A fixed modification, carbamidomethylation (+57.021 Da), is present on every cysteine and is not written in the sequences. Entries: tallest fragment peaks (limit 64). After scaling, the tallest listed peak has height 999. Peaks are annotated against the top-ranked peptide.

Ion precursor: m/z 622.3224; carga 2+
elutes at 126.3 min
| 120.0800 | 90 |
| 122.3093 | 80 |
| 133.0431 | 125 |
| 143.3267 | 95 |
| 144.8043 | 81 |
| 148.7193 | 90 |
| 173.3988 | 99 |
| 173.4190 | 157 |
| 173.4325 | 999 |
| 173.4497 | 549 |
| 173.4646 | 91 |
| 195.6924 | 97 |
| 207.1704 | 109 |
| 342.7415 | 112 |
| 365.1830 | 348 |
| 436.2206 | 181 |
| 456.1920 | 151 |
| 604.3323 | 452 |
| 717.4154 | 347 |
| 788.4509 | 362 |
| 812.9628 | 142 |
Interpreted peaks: 133.0431 C(cam) immonium | 456.1920 b4 | 604.3323 y5 | 717.4154 y6 | 788.4509 y7
Interpretation: [-17.0265]-QLACAISEIQK
How sure: 90%
PTMs: cyclisation to pyroglutamate on the N-terminus
Molecular formula: C53H90N14O18S
Calculated mass: 1242.6278 Da
Precursor mass error: +1.9 ppm
Matched intensity: 30%
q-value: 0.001
Protein: Leucine-rich repeat and coiled-coil domain-containing protein 1 (Lrrcc1, Q69ZB0)
Taxon: Mus musculus
Stretches of unproven order: Q1-C4, S7-K11

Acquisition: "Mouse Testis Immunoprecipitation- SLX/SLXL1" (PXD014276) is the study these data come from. In terms of species, the sample is from Mus musculus. The sample: material: testis lysate; treatment: SLX/SLXL1 antibody immunoprecipitation. Proteolysis was carried out with trypsin. Fragmentation type: HCD.